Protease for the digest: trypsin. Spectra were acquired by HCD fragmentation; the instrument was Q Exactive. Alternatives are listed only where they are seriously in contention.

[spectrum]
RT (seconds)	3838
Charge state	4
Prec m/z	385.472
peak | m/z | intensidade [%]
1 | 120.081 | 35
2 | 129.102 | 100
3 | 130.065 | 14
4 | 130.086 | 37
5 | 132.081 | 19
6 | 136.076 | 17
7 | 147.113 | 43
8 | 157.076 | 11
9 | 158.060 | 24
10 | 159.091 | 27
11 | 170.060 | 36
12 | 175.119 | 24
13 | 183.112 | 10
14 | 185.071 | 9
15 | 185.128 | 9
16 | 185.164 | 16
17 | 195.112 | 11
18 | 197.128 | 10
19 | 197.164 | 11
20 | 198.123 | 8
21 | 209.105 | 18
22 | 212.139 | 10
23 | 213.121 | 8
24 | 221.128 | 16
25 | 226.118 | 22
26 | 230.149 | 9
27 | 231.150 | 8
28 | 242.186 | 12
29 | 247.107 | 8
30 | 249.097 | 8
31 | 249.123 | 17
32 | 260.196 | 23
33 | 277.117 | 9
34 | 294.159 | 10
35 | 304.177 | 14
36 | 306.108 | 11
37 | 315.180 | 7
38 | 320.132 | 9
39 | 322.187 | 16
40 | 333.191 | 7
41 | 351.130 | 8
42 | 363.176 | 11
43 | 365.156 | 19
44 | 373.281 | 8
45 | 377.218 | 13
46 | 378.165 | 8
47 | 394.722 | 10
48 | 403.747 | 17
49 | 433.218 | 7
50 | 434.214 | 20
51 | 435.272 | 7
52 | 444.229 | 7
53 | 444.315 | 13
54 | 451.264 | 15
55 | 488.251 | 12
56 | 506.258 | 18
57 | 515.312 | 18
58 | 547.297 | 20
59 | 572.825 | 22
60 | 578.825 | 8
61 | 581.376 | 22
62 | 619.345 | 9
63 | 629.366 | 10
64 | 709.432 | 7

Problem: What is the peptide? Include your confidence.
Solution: KTFELNPQHAIIK (99%)

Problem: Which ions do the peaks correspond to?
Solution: y1-H2O+ = 129.102, y1+ = 147.113, y1-NH3+ = 130.086, imm F = 120.081, y2+ = 260.196, y10-H2O++ = 572.825, y5+ = 581.376, internal PQHAI = 547.297, internal PQHA = 434.214, b4+ = 506.258, y7++ = 403.747, internal HAI = 322.187, b3+ = 377.218, y4+ = 444.315, b4-H2O+ = 488.251, y2-H2O+ = 242.186, internal PQH = 363.176, b2-H2O+ = 212.139, b5+ = 619.345, b2+ = 230.149, internal TFE = 378.165, b2-NH3+ = 213.121, y3+ = 373.281, internal HAII = 435.272, y6+ = 709.432

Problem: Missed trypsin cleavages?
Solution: The count is 1, after K1.

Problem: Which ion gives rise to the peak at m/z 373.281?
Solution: You are looking at y3+ at m/z 373.281, which corresponds to the last 3 residues (IIK), charge 1+.